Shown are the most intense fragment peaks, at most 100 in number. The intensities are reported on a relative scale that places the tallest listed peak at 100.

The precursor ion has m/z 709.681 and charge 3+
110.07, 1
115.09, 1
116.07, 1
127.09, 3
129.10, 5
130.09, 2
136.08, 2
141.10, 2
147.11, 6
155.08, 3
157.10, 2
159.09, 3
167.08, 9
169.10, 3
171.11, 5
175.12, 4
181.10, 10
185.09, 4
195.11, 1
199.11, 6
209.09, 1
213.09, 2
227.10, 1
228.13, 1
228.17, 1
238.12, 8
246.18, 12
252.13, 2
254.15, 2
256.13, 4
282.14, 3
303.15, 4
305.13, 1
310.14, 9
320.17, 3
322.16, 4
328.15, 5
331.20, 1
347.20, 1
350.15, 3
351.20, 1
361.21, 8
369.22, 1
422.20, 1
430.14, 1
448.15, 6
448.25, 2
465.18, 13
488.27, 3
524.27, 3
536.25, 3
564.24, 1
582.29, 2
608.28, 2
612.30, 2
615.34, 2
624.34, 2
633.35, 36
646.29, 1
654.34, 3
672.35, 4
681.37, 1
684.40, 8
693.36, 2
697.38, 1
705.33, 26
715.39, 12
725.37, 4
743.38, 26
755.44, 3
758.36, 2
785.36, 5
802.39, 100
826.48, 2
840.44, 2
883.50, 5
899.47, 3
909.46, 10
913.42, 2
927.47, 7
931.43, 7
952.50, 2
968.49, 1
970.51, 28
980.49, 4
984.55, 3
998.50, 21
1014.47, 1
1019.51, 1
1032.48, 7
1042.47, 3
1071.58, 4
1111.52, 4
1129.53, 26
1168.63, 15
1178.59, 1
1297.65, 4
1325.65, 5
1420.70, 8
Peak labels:
| m/z | ion |
|---|---|
| 175.12 | y1 |
| 347.20 | y3 |
| 448.25 | y4 |
| 608.28 | y5 |
| 705.33 | y6 |
| 802.39 | y7 |
| 931.43 | y8 |
| 1032.48 | y9 |
| 1129.53 | y10 |
| 320.17 | b2 |
| 672.35 | b6 |
| 743.38 | b7 |
| 840.44 | b8 |
| 927.47 | b9 |
| 998.50 | b10 |
| 1325.65 | b13 |
| 785.36 | y7-NH3 |
| 913.42 | y8-H2O |
| 1014.47 | y9-H2O |
| 1111.52 | y10-H2O |
| 303.15 | b2-NH3 |
| 654.34 | b6-H2O |
| 725.37 | b7-H2O |
| 909.46 | b9-H2O |
| 980.49 | b10-H2O |
| 1178.59 | b12-H2O |
| 715.39 | a7 |
| 899.47 | a9 |
| 970.51 | a10 |
| 1297.65 | a13 |
| 141.10 | int. PA-CO |
| 157.10 | int. PS-CO |
| 167.08 | int. PS-H2O |
| 169.10 | int. PA |
| 171.11 | int. PT-CO |
| 181.10 | int. PT-H2O |
| 185.09 | int. PS |
| 195.11 | int. PP |
| 199.11 | int. PT |
| 209.09 | int. EP-H2O |
| 227.10 | int. EP |
| 238.12 | int. APS-H2O |
| 256.13 | int. APS |
| 310.14 | int. PTE-H2O |
| 328.15 | int. PTE |
| 136.08 | imm. Y |
Match: YRPAPSAPSAPTEPPC[Carbamidomethyl]TTAR (confidence 0.99)
Mods: carbamidomethylation on C16 | Elemental formula: C91H143N27O30S | Theoretical neutral mass: 2126.0215 Da | Bond coverage: 14 of 19 | Species: Spodoptera frugiperda | Precursor neutral mass: 2126.021 Da | Order taken from the database: Y1-R2, P3-S6, T18-A19

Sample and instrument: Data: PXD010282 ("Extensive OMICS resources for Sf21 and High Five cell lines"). The study's record names Spodoptera frugiperda and Trichoplusia ni. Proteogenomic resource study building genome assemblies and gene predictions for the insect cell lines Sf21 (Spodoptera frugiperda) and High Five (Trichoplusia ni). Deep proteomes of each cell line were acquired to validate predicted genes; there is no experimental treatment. Conditions of this sample: strain: Sf21; material: cells; extract: tryptic peptides, high pH reversed-phase prefractionated; method: MaxQuant Andromeda peak list, HCD FTMS. Proteins were proteolysed with trypsin. Charge deconvolution was applied to those fragments whose charge was readable.